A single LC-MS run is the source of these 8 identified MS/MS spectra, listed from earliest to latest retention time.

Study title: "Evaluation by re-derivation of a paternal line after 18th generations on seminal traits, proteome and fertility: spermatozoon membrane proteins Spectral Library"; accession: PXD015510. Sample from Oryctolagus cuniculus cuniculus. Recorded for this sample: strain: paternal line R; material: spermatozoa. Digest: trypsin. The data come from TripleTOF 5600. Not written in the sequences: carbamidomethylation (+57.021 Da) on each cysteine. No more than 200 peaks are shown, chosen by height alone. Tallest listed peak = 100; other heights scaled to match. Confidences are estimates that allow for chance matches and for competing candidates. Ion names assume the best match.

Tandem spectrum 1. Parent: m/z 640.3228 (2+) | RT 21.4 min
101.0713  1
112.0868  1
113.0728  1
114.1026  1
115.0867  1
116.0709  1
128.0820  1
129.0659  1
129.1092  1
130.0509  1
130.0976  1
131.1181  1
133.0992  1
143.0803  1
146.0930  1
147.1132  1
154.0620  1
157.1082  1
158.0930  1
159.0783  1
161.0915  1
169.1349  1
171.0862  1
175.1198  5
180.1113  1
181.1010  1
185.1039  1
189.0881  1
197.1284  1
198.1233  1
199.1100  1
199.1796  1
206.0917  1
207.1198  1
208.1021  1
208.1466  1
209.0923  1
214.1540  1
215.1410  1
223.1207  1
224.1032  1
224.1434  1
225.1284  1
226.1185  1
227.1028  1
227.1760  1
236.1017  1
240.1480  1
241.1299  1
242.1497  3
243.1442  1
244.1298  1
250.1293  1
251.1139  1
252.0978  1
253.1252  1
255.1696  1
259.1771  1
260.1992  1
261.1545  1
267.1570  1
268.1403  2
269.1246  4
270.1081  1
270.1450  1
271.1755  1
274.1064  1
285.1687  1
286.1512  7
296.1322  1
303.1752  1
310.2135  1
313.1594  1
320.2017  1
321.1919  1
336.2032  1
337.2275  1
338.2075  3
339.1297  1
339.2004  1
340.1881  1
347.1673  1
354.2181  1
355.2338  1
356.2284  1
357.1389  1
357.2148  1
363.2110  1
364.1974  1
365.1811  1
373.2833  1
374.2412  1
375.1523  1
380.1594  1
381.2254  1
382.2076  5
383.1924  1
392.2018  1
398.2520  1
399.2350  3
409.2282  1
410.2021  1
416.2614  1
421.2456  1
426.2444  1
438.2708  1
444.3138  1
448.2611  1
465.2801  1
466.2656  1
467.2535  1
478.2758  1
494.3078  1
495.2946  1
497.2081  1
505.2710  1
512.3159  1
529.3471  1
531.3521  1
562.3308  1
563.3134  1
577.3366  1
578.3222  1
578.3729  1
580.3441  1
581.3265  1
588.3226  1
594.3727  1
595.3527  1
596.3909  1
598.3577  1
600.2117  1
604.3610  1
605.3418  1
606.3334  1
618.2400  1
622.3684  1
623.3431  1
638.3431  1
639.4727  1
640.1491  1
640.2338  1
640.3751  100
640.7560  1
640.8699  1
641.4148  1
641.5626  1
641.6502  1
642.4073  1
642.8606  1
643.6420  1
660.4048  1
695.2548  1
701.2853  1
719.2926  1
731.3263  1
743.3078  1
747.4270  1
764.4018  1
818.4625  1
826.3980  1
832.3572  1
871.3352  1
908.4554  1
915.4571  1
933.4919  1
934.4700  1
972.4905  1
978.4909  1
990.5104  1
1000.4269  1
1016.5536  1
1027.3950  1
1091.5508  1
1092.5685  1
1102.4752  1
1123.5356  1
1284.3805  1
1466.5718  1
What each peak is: 147.1132 = y1; 161.0915 = a2; 189.0881 = b2; 260.1992 = y2; 373.2833 = y3; 444.3138 = y4; 467.2535 = y9^2; 531.3521 = y5; 660.4048 = y6; 747.4270 = y7; 818.4625 = y8; 933.4919 = y9; 972.4905 = y10-H2O; 990.5104 = y10; 1091.5508 = y11
Match: STTGDASESALLK
Confidence: highly likely, 90%
Also possible: none close
Modified residues: none
Calculated monoisotopic mass: 1278.6303 Da
Precursor error: +0.6 ppm
Intensity explained: 1%
Source protein: Sodium/potassium-transporting ATPase subunit alpha (ATP1A4, G1TE72)
Protein positions: 452-464
Organism: Oryctolagus cuniculus
Measured neutral mass: 1278.631 Da

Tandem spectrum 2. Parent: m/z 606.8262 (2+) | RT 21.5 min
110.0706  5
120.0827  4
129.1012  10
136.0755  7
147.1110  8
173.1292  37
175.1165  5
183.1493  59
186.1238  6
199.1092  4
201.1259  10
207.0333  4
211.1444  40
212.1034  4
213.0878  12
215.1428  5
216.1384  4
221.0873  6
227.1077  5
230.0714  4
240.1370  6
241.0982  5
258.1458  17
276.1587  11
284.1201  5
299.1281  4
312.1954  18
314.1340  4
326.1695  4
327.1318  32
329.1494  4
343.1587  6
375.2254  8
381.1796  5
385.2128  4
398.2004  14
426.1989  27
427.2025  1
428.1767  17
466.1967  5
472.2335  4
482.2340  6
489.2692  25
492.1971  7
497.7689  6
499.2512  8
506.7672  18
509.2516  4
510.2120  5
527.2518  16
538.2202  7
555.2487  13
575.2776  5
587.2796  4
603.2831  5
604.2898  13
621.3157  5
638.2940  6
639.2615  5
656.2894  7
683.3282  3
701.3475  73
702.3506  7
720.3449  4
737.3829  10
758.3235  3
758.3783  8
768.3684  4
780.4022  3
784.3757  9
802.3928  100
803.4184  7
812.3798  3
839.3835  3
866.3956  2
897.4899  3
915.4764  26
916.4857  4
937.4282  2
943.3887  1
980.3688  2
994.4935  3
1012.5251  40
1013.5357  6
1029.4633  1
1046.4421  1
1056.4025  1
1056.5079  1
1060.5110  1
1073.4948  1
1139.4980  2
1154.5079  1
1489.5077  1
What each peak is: 129.1012 = y1-H2O; 147.1110 = y1; 173.1292 = a2; 183.1493 = internal PI-CO; 199.1092 = internal TP; 201.1259 = b2; 211.1444 = internal PI; 213.0878 = internal PD; 258.1458 = y2-H2O; 276.1587 = y2; 314.1340 = internal TPD; 327.1318 = internal PDN; 343.1587 = internal NVE; 375.2254 = y3; 426.1989 = internal PDNV; 427.2025 = internal PDNV isotope; 428.1767 = internal TPDN; 472.2335 = y4-NH3; 489.2692 = y4; 497.7689 = y9-H2O^2; 506.7672 = y9^2; 604.2898 = y5; 683.3282 = y6-H2O; 701.3475 = y6; 702.3506 = y6 isotope; 784.3757 = y7-H2O; 802.3928 = y7; 915.4764 = y8; 916.4857 = y8 isotope; 1012.5251 = y9; 1013.5357 = y9 isotope
Match: TVPITPDNVEK
Confidence: almost certain, 99%
Also possible: none close
Modified residues: none
Calculated monoisotopic mass: 1211.6398 Da
Precursor error: -1.6 ppm
Intensity explained: 68%
Source protein: Kelch-like protein 10 (KLHL10, G1U1R5)
Protein positions: 101-111
Organism: Oryctolagus cuniculus
Measured neutral mass: 1211.638 Da

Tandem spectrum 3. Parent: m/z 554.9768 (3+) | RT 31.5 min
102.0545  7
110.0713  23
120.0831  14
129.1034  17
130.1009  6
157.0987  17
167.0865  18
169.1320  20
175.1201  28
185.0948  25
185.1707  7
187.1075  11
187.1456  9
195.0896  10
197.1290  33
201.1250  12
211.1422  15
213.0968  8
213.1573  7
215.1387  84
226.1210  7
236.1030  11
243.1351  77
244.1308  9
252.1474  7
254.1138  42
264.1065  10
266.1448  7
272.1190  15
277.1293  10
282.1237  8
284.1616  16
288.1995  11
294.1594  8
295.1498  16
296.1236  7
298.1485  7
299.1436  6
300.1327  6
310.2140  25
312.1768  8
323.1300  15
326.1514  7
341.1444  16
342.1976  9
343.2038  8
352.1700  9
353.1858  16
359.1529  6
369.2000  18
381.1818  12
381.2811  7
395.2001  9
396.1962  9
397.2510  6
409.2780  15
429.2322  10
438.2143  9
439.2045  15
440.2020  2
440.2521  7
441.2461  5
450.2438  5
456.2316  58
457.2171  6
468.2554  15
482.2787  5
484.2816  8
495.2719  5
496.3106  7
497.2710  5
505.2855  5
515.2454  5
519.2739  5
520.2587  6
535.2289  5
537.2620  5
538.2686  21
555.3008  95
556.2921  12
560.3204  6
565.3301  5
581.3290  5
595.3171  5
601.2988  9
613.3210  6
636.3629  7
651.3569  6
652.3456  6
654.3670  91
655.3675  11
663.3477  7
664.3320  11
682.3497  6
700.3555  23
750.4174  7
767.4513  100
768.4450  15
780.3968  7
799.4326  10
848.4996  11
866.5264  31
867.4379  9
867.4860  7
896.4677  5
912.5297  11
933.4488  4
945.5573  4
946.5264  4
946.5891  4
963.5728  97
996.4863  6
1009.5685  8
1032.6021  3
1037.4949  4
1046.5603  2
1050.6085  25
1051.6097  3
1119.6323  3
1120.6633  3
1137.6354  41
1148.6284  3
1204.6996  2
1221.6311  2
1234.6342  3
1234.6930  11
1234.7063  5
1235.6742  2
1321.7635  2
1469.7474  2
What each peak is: 102.0545 = imm(E); 110.0713 = imm(H); 169.1320 = internal PV-CO; 175.1201 = y1; 187.1075 = internal VS; 195.0896 = internal GH; 197.1290 = internal PV; 215.1387 = a2; 226.1210 = internal VSG-H2O; 243.1351 = b2; 244.1308 = internal VSG; 284.1616 = internal VSP; 295.1498 = y2-NH3; 310.2140 = internal PVL; 312.1768 = y2; 342.1976 = b3; 352.1700 = y3-NH3; 369.2000 = y3; 409.2780 = internal PVLV; 429.2322 = b4; 438.2143 = y4-H2O; 439.2045 = y4-NH3; 441.2461 = y13^3; 456.2316 = y4; 538.2686 = y5-NH3; 560.3204 = y11-H2O^2; 581.3290 = internal PSSPVL; 595.3171 = b6-H2O; 613.3210 = b6; 636.3629 = y6-H2O; 654.3670 = y6; 655.3675 = y6 isotope; 682.3497 = b7-H2O; 700.3555 = b7; 750.4174 = y7-NH3; 767.4513 = y7; 848.4996 = y8-H2O; 866.5264 = y8; 896.4677 = b9; 945.5573 = y9-H2O; 963.5728 = y9; 1009.5685 = b10; 1032.6021 = y10-H2O; 1050.6085 = y10; 1051.6097 = y10 isotope; 1119.6323 = y11-H2O; 1137.6354 = y11; 1234.6930 = y12
Match: LEVSPSSPVLVVSGHR
Confidence: almost certain, 99%
Also possible: none close
Modified residues: none
Calculated monoisotopic mass: 1661.9101 Da
Precursor error: -0.9 ppm
Intensity explained: 58%
Source protein: Nucleoporin 210 like (NUP210L, G1T214)
Protein positions: 1723-1738
Organism: Oryctolagus cuniculus
Measured neutral mass: 1661.909 Da

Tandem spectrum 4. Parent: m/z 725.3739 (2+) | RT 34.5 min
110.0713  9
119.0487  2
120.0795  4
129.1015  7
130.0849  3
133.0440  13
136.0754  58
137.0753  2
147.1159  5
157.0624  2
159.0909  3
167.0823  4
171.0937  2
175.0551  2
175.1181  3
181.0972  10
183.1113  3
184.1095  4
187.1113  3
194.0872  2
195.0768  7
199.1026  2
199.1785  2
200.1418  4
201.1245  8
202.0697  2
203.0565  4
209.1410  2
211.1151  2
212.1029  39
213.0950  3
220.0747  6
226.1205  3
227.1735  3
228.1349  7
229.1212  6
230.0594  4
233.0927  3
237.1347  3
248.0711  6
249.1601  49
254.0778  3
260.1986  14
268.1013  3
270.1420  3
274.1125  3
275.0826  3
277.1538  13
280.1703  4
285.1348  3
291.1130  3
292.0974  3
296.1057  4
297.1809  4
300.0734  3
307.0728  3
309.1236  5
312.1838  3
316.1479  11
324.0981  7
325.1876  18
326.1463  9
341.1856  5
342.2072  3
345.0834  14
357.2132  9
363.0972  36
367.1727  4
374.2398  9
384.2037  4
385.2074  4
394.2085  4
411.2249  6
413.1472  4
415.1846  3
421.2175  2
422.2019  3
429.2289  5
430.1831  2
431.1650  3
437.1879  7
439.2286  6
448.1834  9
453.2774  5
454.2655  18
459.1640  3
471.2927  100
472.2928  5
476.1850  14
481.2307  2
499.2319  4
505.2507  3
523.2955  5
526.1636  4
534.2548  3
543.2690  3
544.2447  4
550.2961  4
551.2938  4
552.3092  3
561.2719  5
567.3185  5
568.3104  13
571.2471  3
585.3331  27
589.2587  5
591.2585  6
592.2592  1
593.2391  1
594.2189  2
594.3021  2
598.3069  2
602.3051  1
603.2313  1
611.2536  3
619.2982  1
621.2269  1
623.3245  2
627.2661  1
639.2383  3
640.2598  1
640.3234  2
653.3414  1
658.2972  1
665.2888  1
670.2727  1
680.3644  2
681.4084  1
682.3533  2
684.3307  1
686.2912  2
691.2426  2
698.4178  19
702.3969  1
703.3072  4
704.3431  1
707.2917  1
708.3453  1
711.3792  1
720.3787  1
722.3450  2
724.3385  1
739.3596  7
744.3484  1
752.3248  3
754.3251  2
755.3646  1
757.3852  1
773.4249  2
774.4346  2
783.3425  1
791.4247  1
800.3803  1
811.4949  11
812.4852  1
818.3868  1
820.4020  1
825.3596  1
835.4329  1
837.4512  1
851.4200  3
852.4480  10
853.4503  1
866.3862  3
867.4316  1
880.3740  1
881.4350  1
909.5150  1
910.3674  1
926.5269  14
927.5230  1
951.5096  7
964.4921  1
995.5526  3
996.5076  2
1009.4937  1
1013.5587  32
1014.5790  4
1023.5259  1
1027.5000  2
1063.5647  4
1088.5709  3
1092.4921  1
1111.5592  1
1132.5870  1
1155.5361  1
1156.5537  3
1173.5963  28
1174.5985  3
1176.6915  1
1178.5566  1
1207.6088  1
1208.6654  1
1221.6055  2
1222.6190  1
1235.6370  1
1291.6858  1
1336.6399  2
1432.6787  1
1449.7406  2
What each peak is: 129.1015 = y1-H2O; 130.0849 = y1-NH3; 133.0440 = imm(C(cam)); 136.0754 = imm(Y); 184.1095 = internal NP-CO; 199.1785 = internal LL-CO; 212.1029 = internal NP; 220.0747 = internal CS-CO; 227.1735 = internal LL; 228.1349 = internal LN; 230.0594 = internal CS-H2O; 248.0711 = internal CS; 249.1601 = a2; 260.1986 = y2; 277.1538 = b2; 296.1057 = internal YC-CO; 316.1479 = internal SDL; 324.0981 = internal YC; 325.1876 = internal LNP; 326.1463 = internal NPN; 345.0834 = internal CSD-H2O; 357.2132 = y3-NH3; 363.0972 = internal CSD; 374.2398 = y3; 437.1879 = b3; 439.2286 = internal LNPN; 453.2774 = y4-H2O; 454.2655 = y4-NH3; 471.2927 = y4; 472.2928 = y4 isotope; 568.3104 = y5-NH3; 585.3331 = y5; 621.2269 = b5-H2O; 639.2383 = b5; 698.4178 = y6; 752.3248 = b6; 811.4949 = y7; 909.5150 = y8-NH3; 926.5269 = y8; 927.5230 = y8 isotope; 995.5526 = y9-H2O; 1013.5587 = y9; 1156.5537 = y10-NH3; 1173.5963 = y10; 1174.5985 = y10 isotope; 1336.6399 = y11; 1449.7406 = parent
Match: LYCSDLLNPNLK
Confidence: almost certain, 99%
Also possible: none close
Modified residues: only the fixed ones
Calculated monoisotopic mass: 1448.7334 Da
Precursor error: -0.1 ppm
Intensity explained: 61%
Source protein: Sperm acrosome membrane-associated protein 3 (SPACA3, G1SZZ6)
Protein positions: 112-123
Organism: Oryctolagus cuniculus
Measured neutral mass: 1448.733 Da

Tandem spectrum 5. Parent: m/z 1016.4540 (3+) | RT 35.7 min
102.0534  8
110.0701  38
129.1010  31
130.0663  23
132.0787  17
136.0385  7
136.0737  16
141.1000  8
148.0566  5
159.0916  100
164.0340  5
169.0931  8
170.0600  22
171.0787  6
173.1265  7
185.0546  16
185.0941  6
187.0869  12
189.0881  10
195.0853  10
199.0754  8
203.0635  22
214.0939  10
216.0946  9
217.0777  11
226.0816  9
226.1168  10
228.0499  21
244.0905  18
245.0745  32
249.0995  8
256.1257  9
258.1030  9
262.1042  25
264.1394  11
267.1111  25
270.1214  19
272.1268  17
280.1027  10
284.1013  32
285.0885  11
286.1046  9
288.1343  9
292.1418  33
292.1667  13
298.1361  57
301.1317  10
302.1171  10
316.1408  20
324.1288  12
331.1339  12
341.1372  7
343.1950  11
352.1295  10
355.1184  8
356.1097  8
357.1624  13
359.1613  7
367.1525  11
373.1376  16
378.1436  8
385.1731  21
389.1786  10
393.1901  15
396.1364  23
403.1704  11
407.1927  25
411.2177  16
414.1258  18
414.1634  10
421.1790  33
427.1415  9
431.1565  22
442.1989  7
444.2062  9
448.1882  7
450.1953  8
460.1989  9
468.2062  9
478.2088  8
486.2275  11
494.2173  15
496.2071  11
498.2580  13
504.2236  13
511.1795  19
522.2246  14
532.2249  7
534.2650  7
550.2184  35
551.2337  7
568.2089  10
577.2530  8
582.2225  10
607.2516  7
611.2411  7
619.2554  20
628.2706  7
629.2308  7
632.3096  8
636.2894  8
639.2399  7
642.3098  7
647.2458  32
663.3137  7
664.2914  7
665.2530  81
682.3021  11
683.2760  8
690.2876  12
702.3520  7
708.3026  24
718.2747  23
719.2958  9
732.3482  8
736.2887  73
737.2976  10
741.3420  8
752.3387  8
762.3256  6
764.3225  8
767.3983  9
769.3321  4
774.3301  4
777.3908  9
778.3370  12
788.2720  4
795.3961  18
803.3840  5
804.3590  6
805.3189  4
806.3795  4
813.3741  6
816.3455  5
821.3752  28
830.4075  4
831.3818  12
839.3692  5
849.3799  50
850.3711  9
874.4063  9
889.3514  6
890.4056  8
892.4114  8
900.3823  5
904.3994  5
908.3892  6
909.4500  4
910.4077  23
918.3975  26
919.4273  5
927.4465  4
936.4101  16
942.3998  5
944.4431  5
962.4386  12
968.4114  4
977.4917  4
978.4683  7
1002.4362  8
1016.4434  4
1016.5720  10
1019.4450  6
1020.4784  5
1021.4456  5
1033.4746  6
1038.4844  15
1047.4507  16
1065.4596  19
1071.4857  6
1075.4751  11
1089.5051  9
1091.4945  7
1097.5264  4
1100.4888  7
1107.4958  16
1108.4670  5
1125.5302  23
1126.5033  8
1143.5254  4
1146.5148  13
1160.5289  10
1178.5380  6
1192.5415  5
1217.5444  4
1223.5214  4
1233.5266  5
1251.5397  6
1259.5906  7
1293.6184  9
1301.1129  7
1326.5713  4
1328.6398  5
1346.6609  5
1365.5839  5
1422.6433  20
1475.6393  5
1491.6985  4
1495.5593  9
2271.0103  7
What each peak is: 110.0701 = imm(H); 136.0737 = imm(Y); 159.0916 = imm(W); 244.0905 = y2-H2O; 245.0745 = y2-NH3; 262.1042 = y2; 292.1418 = internal PGH; 292.1667 = b2; 298.1361 = b5^2; 324.1288 = internal GHE; 385.1731 = internal SPAE; 389.1786 = b3-H2O; 407.1927 = b3; 431.1565 = y3-NH3; 448.1882 = y3; 494.2173 = b4; 511.1795 = internal HEED; 577.2530 = b5-H2O; 647.2458 = y5-NH3; 664.2914 = b6-H2O; 665.2530 = internal PGHEED; 682.3021 = b6; 708.3026 = y12^2; 767.3983 = a7; 777.3908 = b7-H2O; 795.3961 = b7; 804.3590 = y14-H2O^2; 813.3741 = y14^2; 892.4114 = b8-H2O; 904.3994 = y16-H2O^2; 910.4077 = b8; 978.4683 = b18^2; 1020.4784 = b9-H2O; 1021.4456 = b9-NH3; 1038.4844 = b9; 1091.4945 = b20-H2O^2; 1100.4888 = b20^2; 1107.4958 = b10-H2O; 1108.4670 = b10-NH3; 1125.5302 = b10; 1192.5415 = b22^2; 1293.6184 = b12; 1422.6433 = b13; 2271.0103 = b21
Match: YKDSTSLDQSPAEIPGHEEDALSEWNE
Confidence: highly likely, 90%
Also possible: none close
Modified residues: none
Calculated monoisotopic mass: 3046.3316 Da
Precursor error: +2.8 ppm
Intensity explained: 33%
Source protein: Sperm acrosome associated 1 (SPACA1, G1T4H1)
Protein positions: 274-300
Organism: Oryctolagus cuniculus
Measured neutral mass: 3046.340 Da

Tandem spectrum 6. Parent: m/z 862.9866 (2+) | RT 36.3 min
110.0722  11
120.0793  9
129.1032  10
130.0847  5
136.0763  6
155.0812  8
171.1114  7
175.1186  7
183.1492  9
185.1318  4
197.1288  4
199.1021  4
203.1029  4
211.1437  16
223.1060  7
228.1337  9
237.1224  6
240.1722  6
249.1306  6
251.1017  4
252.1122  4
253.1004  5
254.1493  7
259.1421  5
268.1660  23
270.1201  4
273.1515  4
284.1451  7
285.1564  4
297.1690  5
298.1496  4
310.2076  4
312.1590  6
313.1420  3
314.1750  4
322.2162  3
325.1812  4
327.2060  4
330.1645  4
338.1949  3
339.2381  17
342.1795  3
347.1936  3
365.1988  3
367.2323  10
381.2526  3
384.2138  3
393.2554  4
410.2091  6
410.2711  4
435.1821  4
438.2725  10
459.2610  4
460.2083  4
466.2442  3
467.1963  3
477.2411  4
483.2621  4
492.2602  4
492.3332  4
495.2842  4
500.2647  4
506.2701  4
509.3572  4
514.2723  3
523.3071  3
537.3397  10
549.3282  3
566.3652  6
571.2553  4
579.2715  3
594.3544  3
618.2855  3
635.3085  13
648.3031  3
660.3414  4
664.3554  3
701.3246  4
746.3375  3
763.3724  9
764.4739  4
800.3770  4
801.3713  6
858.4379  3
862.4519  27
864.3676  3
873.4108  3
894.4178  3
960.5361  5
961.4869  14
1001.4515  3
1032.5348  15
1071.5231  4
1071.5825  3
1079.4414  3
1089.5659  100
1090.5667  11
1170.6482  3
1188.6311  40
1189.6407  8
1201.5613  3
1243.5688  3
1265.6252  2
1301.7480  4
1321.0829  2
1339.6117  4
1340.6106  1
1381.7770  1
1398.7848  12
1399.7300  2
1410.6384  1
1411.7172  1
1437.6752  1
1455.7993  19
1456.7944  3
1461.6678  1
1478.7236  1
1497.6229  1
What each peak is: 171.1114 = b2; 175.1186 = y1; 228.1337 = internal VGA; 254.1493 = internal VGP; 259.1421 = y2-NH3; 268.1660 = internal GPL; 285.1564 = internal VQG; 327.2060 = b4; 367.2323 = internal VGPL; 438.2725 = internal PLVGA; 460.2083 = y4-NH3; 477.2411 = y4; 537.3397 = b6; 618.2855 = y6-NH3; 635.3085 = y6; 746.3375 = y7-NH3; 763.3724 = y7; 764.4739 = b9; 1032.5348 = y10; 1089.5659 = y11; 1090.5667 = y11 isotope; 1188.6311 = y12; 1189.6407 = y12 isotope; 1398.7848 = y14; 1455.7993 = y15; 1456.7944 = y15 isotope
Match: AVVGPLVGAVVQGTNSTR
Confidence: almost certain, 99%
Also possible: none close
Modified residues: none
Calculated monoisotopic mass: 1723.9581 Da
Precursor error: +0.3 ppm
Intensity explained: 45%
Source protein: Probable glycerol kinase (GK2, G1TRC4)
Protein positions: 7-24
Organism: Oryctolagus cuniculus
Measured neutral mass: 1723.959 Da

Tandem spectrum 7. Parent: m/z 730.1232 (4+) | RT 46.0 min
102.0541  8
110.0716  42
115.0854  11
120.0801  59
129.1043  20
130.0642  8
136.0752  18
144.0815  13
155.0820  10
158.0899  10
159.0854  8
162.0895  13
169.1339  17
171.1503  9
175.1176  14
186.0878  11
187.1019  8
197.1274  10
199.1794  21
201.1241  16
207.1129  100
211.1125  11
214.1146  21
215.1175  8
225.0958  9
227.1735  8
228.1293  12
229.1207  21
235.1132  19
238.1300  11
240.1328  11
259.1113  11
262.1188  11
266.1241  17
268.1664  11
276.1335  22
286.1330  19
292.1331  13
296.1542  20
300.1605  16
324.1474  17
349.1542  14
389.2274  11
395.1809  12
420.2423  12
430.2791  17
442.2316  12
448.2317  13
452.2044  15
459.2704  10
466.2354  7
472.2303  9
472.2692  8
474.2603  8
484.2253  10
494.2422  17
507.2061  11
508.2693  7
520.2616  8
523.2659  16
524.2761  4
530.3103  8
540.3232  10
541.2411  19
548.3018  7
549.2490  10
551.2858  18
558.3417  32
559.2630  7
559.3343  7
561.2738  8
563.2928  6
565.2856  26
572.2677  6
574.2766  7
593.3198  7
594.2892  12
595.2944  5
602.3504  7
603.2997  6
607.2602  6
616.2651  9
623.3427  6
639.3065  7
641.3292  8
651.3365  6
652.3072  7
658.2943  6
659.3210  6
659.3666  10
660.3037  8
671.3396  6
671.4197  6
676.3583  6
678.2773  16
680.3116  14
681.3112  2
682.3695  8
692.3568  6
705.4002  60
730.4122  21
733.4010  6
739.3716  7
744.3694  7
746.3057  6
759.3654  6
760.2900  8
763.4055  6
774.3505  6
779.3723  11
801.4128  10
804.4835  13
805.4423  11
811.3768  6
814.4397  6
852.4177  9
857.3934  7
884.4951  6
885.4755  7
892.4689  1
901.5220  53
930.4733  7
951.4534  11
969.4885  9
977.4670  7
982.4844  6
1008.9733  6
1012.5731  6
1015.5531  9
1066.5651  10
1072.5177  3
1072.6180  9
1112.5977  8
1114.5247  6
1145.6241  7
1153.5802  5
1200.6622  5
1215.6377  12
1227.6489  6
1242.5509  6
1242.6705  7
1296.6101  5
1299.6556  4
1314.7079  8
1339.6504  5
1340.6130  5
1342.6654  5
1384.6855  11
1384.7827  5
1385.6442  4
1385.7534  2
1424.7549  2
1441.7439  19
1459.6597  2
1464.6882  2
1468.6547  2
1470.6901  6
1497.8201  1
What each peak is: 102.0541 = imm(E); 110.0716 = imm(H); 120.0801 = imm(F); 158.0899 = y1-NH3; 175.1176 = y1; 207.1129 = a2; 262.1188 = internal FGG; 266.1241 = internal GAH; 292.1331 = b3; 349.1542 = b4; 395.1809 = internal AHW; 430.2791 = y4; 452.2044 = internal GAHW; 508.2693 = internal AHWI; 558.3417 = y5; 705.4002 = y6; 804.4835 = y7; 884.4951 = y8-NH3; 901.5220 = y8; 930.4733 = y17-H2O^2; 1008.9733 = b20^2; 1015.5531 = y9; 1112.5977 = y21-H2O^2; 1200.6622 = y11; 1424.7549 = y14-NH3; 1441.7439 = y14
Match: SFGGVVEVGAHWIHGPSQGNPVFQLAAR
Confidence: highly likely, 90%
Also possible: none close
Modified residues: none
Calculated monoisotopic mass: 2916.4783 Da
Precursor error: -5.0 ppm
Intensity explained: 31%
Source protein: Polyamine oxidase (PAOX, A0A5F9D596)
Protein positions: 59-86
Organism: Oryctolagus cuniculus
Measured neutral mass: 2916.464 Da

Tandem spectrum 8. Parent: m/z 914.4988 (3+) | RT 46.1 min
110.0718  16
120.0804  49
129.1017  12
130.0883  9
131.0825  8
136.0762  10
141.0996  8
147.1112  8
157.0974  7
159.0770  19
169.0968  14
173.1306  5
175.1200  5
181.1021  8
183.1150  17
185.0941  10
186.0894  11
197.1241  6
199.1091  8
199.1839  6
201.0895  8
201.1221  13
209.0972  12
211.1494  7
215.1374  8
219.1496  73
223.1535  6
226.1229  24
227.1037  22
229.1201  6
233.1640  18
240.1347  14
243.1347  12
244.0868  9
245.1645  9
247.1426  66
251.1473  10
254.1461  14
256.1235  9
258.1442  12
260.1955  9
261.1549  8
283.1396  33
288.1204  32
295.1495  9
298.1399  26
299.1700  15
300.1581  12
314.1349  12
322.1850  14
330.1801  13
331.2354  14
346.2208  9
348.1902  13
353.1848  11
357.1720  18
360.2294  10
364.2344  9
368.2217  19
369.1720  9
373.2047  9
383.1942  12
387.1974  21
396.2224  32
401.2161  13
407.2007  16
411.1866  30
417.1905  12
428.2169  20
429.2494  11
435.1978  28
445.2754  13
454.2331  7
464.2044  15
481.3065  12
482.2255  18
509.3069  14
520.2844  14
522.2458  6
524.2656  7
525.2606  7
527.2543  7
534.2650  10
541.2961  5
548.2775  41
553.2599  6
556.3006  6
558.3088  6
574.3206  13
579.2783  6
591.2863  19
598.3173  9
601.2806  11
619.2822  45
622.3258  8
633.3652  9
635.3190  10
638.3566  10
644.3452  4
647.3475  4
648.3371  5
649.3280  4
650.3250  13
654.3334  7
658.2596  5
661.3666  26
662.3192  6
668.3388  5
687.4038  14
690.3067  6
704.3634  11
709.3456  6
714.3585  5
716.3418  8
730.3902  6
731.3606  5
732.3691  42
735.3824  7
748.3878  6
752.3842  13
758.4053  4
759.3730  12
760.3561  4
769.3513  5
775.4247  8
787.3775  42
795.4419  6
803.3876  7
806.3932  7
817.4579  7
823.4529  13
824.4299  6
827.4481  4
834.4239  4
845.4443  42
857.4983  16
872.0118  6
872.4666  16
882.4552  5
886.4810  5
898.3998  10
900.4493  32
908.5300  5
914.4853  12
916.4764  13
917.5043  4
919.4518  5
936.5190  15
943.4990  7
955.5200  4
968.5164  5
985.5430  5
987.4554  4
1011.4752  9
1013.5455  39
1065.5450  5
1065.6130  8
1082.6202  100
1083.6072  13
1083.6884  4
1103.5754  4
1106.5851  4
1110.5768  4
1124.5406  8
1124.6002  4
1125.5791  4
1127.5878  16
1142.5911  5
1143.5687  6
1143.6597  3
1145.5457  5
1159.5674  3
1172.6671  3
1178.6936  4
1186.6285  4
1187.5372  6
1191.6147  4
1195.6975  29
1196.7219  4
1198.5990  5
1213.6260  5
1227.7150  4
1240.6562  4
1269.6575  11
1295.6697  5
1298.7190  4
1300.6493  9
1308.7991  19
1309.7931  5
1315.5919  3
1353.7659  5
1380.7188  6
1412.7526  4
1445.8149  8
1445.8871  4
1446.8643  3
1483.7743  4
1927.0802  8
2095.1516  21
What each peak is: 110.0718 = imm(H); 120.0804 = imm(F); 129.1017 = y1-H2O; 130.0883 = y1-NH3; 147.1112 = y1; 219.1496 = a2; 247.1426 = b2; 260.1955 = y2; 283.1396 = internal PQG; 288.1204 = internal SAE; 298.1399 = internal AEP; 299.1700 = internal QGI; 314.1349 = internal SPE; 322.1850 = internal AHI; 330.1801 = internal FIS-H2O; 331.2354 = y3; 348.1902 = internal FIS; 360.2294 = b3; 364.2344 = internal HII; 396.2224 = internal IPQG; 411.1866 = internal PSPE; 429.2494 = b4-H2O; 435.1978 = internal PEAH; 445.2754 = y4; 482.2255 = internal PSPEA; 509.3069 = internal PQGIL; 548.2775 = internal PEAHI; 556.3006 = y5-H2O; 574.3206 = y5; 579.2783 = internal PAPSPE; 619.2822 = internal PSPEAH; 647.3475 = b6; 661.3666 = internal PEAHII; 687.4038 = y6; 823.4529 = y15^2; 857.4983 = y8; 955.5200 = y18-NH3^2; 1082.6202 = y10; 1103.5754 = y21-H2O^2; 1178.6936 = y11-NH3; 1191.6147 = y23^2; 1195.6975 = y11; 1308.7991 = y12; 1309.7931 = y12 isotope; 1927.0802 = y18; 2095.1516 = y20
Match: VFISAEPAPSPEAHIIPQGILENAIK
Confidence: almost certain, 99%
Also possible: none close
Modified residues: none
Calculated monoisotopic mass: 2740.4800 Da
Precursor error: -2.0 ppm
Intensity explained: 40%
Source protein: Dynein axonemal heavy chain 17 (DNAH17, A0A5F9D8M1)
Protein positions: 2976-3001
Organism: Oryctolagus cuniculus
Measured neutral mass: 2740.475 Da